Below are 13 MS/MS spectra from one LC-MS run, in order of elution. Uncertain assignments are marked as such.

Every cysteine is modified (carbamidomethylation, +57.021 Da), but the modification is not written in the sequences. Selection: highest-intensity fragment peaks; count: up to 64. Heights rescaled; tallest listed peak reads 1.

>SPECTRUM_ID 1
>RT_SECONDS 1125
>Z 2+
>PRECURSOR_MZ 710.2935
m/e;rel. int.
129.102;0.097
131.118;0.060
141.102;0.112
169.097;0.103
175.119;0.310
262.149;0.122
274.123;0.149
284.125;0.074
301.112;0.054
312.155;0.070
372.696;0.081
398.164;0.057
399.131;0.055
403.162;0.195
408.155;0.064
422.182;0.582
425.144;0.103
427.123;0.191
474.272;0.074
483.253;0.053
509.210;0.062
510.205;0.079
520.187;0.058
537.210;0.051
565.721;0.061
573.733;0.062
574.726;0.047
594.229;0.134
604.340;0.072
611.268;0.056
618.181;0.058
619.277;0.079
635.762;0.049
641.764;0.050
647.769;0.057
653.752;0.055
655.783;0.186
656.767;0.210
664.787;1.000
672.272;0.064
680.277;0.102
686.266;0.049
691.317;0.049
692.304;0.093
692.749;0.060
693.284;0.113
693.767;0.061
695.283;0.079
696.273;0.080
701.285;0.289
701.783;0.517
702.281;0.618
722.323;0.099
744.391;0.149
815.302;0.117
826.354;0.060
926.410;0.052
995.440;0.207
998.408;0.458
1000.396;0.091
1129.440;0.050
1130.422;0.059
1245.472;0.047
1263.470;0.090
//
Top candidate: LCELCKGDCSR, carrying a sodium ion in place of a proton (+21.982 Da) at an undetermined site
Assignment confidence: fairly confident, 90%
Observed mass: 1418.572 Da
Peak assignments: y1 at 175.12 | y2 at 262.15 | y3 at 422.18 | y4 at 537.21 | y5 at 594.23 | y6 at 722.32 | y8 at 995.44 | y9(2+) at 573.73 | y10(2+) at 653.75 | b2 at 274.12 | b3 at 425.14 | b6 at 826.35 | b8 at 998.41 | b10 at 1245.47 | y4-17 at 520.19 | y9-17 at 1129.44 | precursor-18(2+) at 701.29 | precursor-17(2+) at 701.78 | precursor-17(2+) isotope at 702.28

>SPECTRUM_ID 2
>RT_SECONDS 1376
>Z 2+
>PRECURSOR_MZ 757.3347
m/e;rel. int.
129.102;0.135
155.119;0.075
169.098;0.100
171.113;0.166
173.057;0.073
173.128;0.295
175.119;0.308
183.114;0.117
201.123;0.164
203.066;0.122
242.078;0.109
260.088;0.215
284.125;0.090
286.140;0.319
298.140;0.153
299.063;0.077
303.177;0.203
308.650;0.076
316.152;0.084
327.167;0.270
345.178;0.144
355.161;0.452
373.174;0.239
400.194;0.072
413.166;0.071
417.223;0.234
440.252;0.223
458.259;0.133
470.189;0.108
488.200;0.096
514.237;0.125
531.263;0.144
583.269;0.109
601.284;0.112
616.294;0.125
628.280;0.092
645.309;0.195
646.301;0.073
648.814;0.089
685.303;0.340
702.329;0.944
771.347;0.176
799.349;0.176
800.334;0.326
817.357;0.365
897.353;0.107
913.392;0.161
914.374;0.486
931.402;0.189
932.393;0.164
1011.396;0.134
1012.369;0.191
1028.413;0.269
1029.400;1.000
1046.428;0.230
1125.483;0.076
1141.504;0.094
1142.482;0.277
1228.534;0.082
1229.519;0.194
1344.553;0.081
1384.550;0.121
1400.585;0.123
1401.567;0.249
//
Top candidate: no confident match
Observed mass: 1512.655 Da

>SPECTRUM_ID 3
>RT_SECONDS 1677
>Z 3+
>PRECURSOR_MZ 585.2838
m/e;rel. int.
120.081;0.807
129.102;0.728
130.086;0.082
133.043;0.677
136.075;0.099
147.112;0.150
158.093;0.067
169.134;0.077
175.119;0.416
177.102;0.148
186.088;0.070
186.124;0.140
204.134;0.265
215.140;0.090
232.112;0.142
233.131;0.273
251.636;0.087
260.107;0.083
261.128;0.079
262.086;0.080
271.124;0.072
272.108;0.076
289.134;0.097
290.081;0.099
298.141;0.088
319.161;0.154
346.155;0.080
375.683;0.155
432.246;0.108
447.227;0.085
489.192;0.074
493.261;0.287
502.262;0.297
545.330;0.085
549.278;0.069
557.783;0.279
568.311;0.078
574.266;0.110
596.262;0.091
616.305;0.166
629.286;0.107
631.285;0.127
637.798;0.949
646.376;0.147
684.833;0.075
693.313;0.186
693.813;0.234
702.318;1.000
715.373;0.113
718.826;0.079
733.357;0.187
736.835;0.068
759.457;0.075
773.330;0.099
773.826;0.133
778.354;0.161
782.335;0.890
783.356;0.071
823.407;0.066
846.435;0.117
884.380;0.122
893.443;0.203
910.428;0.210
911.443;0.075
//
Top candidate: CKPCHN[-17.0265]GGTLTLLDGK
Assignment confidence: leaning, 70%
Close rivals: something else, doubtful, 30%
Observed mass: 1752.830 Da
Peak assignments: y1 at 147.11 | y2 at 204.13 | y3 at 319.16 | y4 at 432.25 | y5 at 545.33 | y6 at 646.38 | y7 at 759.46 | y13(2+) at 684.83 | y14(2+) at 733.36 | b2 at 289.13 | y1-18 at 129.10 | y1-17 at 130.09 | y2-18 at 186.12 | b2-18 at 271.12 | b2-17 at 272.11 | b9-18(2+) at 489.19 | b11-18(2+) at 596.26 | a1 at 133.04

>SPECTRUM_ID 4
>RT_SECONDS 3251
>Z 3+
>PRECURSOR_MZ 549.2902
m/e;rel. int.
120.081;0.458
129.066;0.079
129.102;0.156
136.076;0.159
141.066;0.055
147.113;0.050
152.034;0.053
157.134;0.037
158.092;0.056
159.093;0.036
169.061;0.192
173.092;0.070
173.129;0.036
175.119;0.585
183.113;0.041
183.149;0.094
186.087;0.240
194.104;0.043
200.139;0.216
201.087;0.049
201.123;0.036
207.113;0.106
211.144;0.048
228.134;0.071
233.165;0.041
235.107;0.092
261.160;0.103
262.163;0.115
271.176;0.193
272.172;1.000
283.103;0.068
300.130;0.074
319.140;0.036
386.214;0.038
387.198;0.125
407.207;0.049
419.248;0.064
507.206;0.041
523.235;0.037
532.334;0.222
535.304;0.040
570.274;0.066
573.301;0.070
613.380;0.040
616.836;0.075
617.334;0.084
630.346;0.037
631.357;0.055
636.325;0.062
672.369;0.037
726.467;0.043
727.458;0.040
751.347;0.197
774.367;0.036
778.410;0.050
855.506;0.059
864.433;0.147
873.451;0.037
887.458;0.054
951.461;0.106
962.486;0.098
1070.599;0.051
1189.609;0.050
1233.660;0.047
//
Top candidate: not identified
Observed mass: 1644.849 Da

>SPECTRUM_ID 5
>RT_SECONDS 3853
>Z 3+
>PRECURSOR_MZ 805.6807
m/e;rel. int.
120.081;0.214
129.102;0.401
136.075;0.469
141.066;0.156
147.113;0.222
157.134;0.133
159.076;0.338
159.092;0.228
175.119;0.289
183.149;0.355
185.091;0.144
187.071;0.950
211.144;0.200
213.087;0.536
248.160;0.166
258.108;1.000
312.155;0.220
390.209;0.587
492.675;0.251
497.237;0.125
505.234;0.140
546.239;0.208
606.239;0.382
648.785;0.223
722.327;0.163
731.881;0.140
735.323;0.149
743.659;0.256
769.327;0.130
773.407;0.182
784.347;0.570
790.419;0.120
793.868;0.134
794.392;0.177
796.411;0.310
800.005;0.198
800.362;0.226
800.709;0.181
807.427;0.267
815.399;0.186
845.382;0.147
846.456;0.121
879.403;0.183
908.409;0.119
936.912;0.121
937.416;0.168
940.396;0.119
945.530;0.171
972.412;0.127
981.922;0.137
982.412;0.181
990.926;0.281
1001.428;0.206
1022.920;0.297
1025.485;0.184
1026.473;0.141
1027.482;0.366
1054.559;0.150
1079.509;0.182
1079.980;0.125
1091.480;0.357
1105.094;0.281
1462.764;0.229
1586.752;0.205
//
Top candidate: GEALTEETDVQLPDNM[+15.9949]IDGSAR with a calcium ion in place of two protons (+37.947 Da); the site is not settled
Assignment confidence: tentative, 40%
Close rivals: something else, tentative, 60%
Observed mass: 2414.020 Da
Peak assignments: y1 at 175.12 | y4 at 390.21 | y5 at 505.23 | y8 at 879.40 | y10 at 1091.48 | y10(2+) at 546.24 | y17(2+) at 972.41 | y18(2+) at 1022.92 | y20(3+) at 743.66 | b2 at 187.07 | b3 at 258.11 | y8-64 at 815.40 | y10-64 at 1027.48 | y17-64(2+) at 940.40 | y18-64(2+) at 990.93 | a2 at 159.08 | precursor-64(3+) at 784.35 | precursor-17(3+) at 800.01

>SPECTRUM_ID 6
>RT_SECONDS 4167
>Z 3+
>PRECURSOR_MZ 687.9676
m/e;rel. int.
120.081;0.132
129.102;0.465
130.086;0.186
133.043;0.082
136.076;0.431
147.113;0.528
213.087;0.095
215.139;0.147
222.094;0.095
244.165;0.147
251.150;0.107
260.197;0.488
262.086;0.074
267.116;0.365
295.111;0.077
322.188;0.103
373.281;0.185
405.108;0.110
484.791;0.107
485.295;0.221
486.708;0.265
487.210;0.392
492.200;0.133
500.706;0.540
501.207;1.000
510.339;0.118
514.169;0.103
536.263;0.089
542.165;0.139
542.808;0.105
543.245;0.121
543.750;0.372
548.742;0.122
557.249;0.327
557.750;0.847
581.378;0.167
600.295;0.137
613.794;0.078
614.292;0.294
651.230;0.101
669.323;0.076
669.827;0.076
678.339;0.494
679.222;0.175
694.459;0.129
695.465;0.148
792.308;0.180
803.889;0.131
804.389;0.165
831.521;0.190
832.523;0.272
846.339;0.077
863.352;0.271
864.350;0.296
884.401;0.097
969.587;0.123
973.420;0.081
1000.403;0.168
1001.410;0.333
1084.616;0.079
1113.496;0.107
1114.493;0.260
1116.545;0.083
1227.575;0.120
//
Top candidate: unidentified
Observed mass: 2060.881 Da

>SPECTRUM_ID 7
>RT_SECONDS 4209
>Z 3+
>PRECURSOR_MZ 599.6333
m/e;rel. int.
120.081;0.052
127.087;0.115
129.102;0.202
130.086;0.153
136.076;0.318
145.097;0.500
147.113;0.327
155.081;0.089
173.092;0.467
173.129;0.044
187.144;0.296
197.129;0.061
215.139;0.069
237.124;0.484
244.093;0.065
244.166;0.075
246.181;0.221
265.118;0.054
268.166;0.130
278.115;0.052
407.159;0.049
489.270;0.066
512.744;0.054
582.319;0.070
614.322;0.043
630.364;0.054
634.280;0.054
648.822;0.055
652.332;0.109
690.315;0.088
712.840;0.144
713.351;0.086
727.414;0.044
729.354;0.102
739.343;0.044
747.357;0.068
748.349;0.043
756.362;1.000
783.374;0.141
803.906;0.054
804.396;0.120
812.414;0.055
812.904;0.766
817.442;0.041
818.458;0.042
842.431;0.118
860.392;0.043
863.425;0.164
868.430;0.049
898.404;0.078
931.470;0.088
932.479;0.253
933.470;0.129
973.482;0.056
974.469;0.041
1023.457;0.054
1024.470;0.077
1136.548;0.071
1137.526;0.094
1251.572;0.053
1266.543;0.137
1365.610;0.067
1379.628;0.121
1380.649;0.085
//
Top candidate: ATLSQRLEDMYN[+0.9840]QVK
Assignment confidence: tentative, 50%
Close rivals: ATLSQRLEDMYNQ[+0.9840]VK, tentative, 45%
The site of the modification is ambiguous.
Protein's organism: Dicentrarchus labrax; Observed mass: 1795.878 Da
Peak assignments, taking the likeliest candidate: y1 at 147.11 | y2 at 246.18 | y4 at 489.27 | y5 at 652.33 | y6 at 783.37 | y7 at 898.40 | y10(2+) at 648.82 | y11(2+) at 712.84 | y12(2+) at 756.36 | y13(2+) at 812.90 | y14(2+) at 863.43 | b2 at 173.09 | y1-18 at 129.10 | y1-17 at 130.09 | y12-18(2+) at 747.36 | y13-18(2+) at 803.91 | y13-17(2+) at 804.40 | b2-18 at 155.08 | b3-18 at 268.17 | a2 at 145.10 | internal-TL-28 at 187.14 | internal-TL-18 at 197.13 | internal-TL at 215.14 | internal-N[+0.9840]Q at 244.09 | internal-YN[+0.9840]Q at 407.16 | Y immonium at 136.08

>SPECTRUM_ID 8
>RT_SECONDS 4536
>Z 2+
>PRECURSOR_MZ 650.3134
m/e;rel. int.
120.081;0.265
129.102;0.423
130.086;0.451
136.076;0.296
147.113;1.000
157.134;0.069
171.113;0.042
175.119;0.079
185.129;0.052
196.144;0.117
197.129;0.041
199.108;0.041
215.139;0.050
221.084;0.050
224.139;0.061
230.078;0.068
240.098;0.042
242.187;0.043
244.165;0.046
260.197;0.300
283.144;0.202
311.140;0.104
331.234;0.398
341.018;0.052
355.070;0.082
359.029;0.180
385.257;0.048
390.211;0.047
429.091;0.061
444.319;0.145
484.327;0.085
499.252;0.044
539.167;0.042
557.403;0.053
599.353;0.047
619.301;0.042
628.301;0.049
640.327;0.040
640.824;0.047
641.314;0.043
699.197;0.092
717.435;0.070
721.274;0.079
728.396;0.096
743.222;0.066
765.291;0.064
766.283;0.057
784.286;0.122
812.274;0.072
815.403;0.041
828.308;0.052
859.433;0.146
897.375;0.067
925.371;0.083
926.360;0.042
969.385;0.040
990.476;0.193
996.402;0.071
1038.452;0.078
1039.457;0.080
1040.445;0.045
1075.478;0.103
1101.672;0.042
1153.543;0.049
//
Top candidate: DNTIDCIIAIK, carrying an aluminium ion in place of three protons (+23.958 Da) at an undetermined site
Assignment confidence: fairly confident, 90%
Observed mass: 1298.612 Da
Peak assignments: y1 at 147.11 | y2 at 260.20 | y3 at 331.23 | y4 at 444.32 | y5 at 557.40 | y6 at 717.44 | b2 at 230.08 | b6 at 743.22 | b8 at 969.39 | y1-18 at 129.10 | y1-17 at 130.09 | y2-18 at 242.19 | precursor-18(2+) at 641.31

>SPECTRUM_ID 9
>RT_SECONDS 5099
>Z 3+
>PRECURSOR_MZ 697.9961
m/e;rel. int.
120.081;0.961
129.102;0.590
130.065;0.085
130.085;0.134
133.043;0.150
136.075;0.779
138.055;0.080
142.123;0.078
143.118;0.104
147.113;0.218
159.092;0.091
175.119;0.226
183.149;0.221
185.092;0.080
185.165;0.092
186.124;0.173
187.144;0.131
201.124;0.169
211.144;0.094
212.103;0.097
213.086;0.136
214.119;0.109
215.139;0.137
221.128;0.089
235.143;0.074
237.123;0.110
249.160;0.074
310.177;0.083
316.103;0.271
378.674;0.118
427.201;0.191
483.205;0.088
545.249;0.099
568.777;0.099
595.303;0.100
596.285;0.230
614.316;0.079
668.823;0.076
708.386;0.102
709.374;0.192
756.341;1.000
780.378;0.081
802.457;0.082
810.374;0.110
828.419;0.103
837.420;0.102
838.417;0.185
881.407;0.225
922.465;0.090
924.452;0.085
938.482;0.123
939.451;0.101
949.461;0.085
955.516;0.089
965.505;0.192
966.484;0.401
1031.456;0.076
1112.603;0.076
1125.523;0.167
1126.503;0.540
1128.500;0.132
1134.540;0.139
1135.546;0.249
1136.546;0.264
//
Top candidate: DRWSPNPLCQ[+0.9840]EIICFR
Assignment confidence: fairly confident, 85%
Close rivals: something else, doubtful, 15%
Monoisotopic mass: 2090.9666 Da; Share of listed intensity explained: 37%; Protein's organism: Dicentrarchus labrax; Observed mass: 2090.966 Da
Peak assignments: y1 at 175.12 | y4 at 595.30 | y5 at 708.39 | y6 at 837.42 | y10(2+) at 668.82 | b4 at 545.25 | b6 at 756.34 | b6(2+) at 378.67 | b7(2+) at 427.20 | b8 at 966.48 | b9 at 1126.50 | b8-17 at 949.46 | a8 at 938.48 | F immonium at 120.08 | C(cam) immonium at 133.04 | W immonium at 159.09

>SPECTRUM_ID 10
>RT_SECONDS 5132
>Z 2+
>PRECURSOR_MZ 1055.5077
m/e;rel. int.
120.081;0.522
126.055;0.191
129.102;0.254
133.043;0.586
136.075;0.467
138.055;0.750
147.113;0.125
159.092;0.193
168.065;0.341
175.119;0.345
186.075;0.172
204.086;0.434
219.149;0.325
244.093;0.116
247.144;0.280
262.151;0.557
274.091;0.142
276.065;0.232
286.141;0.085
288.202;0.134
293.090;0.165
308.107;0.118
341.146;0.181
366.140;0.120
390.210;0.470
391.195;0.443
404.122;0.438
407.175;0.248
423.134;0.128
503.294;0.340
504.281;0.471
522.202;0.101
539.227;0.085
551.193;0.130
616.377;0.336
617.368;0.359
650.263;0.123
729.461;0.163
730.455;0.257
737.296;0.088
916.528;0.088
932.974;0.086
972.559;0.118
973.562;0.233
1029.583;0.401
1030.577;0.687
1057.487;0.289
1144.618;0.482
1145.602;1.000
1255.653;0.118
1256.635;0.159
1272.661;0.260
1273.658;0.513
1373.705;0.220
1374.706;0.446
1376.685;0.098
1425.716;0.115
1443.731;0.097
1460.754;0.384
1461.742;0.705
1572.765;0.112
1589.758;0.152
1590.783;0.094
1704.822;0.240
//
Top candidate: VFCDQSTQNGGWLLIQ[+0.9840]SR
Assignment confidence: leaning, 75%
Close rivals: VFCDQSTQN[+0.9840]GGWLLIQSR, doubtful, 20%
The site of the modification is ambiguous.
Protein's organism: Dicentrarchus labrax; Observed mass: 2109.001 Da
Peak assignments, taking the likeliest candidate: y1 at 175.12 | y2 at 262.15 | y3 at 391.20 | y4 at 504.28 | y5 at 617.37 | y6 at 730.46 | y7 at 916.53 | y8 at 973.56 | y9 at 1030.58 | y10 at 1144.62 | y11 at 1272.66 | y12 at 1373.71 | y13 at 1460.75 | b2 at 247.14 | b3 at 407.18 | b4 at 522.20 | b5 at 650.26 | b6 at 737.30 | y11-17 at 1255.65 | y13-17 at 1443.73 | a2 at 219.15 | internal-CDQ at 404.12 | internal-FCD at 423.13 | internal-FCDQ at 551.19 | F immonium at 120.08 | C(cam) immonium at 133.04 | W immonium at 159.09

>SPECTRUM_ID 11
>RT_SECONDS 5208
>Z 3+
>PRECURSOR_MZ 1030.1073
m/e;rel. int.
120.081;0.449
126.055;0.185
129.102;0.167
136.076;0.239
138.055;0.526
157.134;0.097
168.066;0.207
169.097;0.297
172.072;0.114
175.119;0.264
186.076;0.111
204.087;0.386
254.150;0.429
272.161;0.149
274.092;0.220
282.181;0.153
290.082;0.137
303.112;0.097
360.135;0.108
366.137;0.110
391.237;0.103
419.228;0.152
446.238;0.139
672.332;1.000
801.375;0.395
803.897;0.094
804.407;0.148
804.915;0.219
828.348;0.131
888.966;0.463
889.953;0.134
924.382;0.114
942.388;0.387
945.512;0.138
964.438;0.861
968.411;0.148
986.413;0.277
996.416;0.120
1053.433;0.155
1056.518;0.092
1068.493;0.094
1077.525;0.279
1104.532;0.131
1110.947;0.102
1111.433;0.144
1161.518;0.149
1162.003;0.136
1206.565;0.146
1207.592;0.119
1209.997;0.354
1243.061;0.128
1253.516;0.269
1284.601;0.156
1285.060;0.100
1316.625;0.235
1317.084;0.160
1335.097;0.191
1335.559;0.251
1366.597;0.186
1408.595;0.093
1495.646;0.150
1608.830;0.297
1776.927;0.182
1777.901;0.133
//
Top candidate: ASLFYSPTNDADTSVECEIYEPEAAER with an aluminium ion in place of three protons (+23.958 Da) (unlocalised)
Assignment confidence: tentative, 40%
Close rivals: something else, tentative, 60%
Observed mass: 3087.300 Da
Peak assignments: y1 at 175.12 | y4 at 446.24 | y6 at 672.33 | y7 at 801.38 | y8 at 964.44 | y9 at 1077.53 | y10 at 1206.57 | y11 at 1366.60 | y12 at 1495.65 | y19(2+) at 1111.43 | b3 at 272.16 | b4 at 419.23 | b3-18 at 254.15 | a4 at 391.24 | F immonium at 120.08 | Y immonium at 136.08

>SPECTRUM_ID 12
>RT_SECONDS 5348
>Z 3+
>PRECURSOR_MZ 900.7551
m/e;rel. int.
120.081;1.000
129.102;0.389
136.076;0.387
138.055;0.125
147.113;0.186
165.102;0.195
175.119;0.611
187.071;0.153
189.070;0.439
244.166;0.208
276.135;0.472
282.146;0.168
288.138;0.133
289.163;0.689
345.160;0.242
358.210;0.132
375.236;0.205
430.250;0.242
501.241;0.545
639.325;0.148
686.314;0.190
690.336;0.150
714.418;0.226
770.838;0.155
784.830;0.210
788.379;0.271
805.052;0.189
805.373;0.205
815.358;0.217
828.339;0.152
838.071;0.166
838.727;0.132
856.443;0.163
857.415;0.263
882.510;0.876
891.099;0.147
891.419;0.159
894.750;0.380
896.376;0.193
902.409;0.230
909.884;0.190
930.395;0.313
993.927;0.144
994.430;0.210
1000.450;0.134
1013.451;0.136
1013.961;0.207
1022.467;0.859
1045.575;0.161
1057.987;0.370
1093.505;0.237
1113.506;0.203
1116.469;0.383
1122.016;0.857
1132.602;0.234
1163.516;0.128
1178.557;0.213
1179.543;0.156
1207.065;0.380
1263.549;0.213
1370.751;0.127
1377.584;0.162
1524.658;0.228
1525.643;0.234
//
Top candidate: MGVGLGAAPGPGM[+15.9949]AFAESYPAPIETVR + a calcium ion in place of two protons (+37.947 Da) (site open)
Assignment confidence: tentative, 40%
Close rivals: MGVGLGAAP[+15.9949]GPGMAFAESYPAPIETVR with a calcium ion in place of two protons (+37.947 Da) (unlocalised), doubtful, 25%; MGVGLGAAPGP[+15.9949]GMAFAESYPAPIETVR with a calcium ion in place of two protons (+37.947 Da); the site is not settled, doubtful, 25%
The site of the modification is ambiguous.
Protein's organism: Dicentrarchus labrax; Observed mass: 2699.243 Da
Peak assignments, taking the likeliest candidate: y1 at 175.12 | y3 at 375.24 | y6 at 714.42 | y8 at 882.51 | y9 at 1045.58 | y10 at 1132.60 | y19(2+) at 1022.47 | y20(2+) at 1057.99 | y21(2+) at 1093.51 | y22(2+) at 1122.02 | y23(2+) at 1178.56 | y24(2+) at 1207.07 | y24(3+) at 805.05 | y25(3+) at 838.07 | b2 at 189.07 | b3 at 288.14 | b4 at 345.16 | y3-17 at 358.21 | y19-18(2+) at 1013.45 | y19-17(2+) at 1013.96 | y22-17(2+) at 1113.51 | b8-18 at 639.33 | precursor-18(3+) at 894.75 | F immonium at 120.08 | Y immonium at 136.08

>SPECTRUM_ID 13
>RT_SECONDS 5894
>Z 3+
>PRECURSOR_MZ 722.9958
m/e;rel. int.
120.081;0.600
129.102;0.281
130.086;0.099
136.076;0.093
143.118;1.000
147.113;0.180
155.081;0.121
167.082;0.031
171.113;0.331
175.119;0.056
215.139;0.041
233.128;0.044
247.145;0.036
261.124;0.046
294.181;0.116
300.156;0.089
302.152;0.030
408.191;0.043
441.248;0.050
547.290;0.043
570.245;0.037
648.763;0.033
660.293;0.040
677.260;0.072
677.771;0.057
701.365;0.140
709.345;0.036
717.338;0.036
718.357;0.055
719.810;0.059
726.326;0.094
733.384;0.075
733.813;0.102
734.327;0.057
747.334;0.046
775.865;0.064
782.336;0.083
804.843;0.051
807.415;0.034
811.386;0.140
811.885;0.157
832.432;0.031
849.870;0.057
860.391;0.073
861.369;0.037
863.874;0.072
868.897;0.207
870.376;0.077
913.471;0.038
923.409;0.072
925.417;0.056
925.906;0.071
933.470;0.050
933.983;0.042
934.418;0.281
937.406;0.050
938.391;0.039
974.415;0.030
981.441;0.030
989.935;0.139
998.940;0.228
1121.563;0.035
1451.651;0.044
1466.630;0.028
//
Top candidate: GLEMDAVAVNEEGIPYFFK, carrying a calcium ion in place of two protons (+37.947 Da) at an undetermined site
Assignment confidence: fairly confident, 90%
Observed mass: 2165.966 Da
Peak assignments: y1 at 147.11 | y2 at 294.18 | y3 at 441.25 | y5 at 701.37 | y12 at 1451.65 | y12(2+) at 726.33 | y13(2+) at 775.87 | y14(2+) at 811.39 | y15(2+) at 868.90 | y16(2+) at 934.42 | y17(2+) at 998.94 | b2 at 171.11 | b3 at 300.16 | y1-18 at 129.10 | y1-17 at 130.09 | y15-17(2+) at 860.39 | y16-18(2+) at 925.42 | y16-17(2+) at 925.91 | y17-18(2+) at 989.94 | a2 at 143.12 | internal-PY-28 at 233.13 | internal-PY at 261.12 | internal-PYF at 408.19 | F immonium at 120.08 | Y immonium at 136.08 | y14(2+) isotope at 811.89

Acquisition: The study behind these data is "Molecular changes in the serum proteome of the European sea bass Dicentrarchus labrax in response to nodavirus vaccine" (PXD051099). The biological source of the sample is Dicentrarchus labrax. The study characterises the serum proteome of European sea bass by shotgun proteomics and compares serum from fish vaccinated against red-spotted grouper nervous necrosis nodavirus (RGNNV) with serum from unvaccinated fish. Conditions of this sample: material: blood serum. Cleavage enzyme: trypsin. Data were collected on Orbitrap Exploris 480.